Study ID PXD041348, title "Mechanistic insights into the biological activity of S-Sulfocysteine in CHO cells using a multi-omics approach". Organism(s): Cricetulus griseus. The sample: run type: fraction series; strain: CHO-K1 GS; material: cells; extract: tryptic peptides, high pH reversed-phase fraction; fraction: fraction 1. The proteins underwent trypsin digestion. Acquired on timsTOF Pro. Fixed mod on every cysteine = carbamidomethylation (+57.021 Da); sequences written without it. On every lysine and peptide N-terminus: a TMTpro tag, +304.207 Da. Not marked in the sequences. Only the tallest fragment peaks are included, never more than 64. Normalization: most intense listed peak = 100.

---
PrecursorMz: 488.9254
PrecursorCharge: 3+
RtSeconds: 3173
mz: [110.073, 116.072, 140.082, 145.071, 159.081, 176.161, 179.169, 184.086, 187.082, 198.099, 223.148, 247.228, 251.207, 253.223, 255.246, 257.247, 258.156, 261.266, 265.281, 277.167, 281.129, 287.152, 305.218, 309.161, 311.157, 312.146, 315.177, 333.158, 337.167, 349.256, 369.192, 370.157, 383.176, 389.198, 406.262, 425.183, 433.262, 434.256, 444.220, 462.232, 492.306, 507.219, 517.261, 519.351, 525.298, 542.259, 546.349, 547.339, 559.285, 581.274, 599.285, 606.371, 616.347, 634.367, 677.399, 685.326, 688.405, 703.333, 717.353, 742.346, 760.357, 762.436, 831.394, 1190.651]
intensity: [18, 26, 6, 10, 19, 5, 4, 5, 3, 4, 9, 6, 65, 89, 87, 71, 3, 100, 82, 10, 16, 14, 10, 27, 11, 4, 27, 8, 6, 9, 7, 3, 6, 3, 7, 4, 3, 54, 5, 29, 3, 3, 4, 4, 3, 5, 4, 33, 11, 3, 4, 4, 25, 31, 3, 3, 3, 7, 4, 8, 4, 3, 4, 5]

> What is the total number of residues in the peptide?
12 residues long.

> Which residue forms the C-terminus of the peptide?
Arginine [R].

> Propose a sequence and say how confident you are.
{"ELSAGSGPGETR": "very high"}

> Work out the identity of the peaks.
258.156 is y2-18, 406.262 is a1, 434.256 is b1, 444.220 is y4-18, 462.232 is y4, 519.351 is a2, 542.259 is y5-17, 547.339 is b2, 559.285 is y5, 599.285 is y6-17, 606.371 is a3, 634.367 is b3, 685.326 is y7-18, 703.333 is y7, 742.346 is y8-18, 760.357 is y8, 762.436 is b5, 831.394 is y9

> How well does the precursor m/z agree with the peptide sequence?
The deviation from the calculated m/z of 488.9253 is +0.2 ppm.

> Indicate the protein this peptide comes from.
Band 4.1-like protein 2 (Epb41l2, A0A061IIW3), residues 758 to 769 (not unique: other genes encoding it, 1).

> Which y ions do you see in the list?
y4, y5, y7, y8 and y9.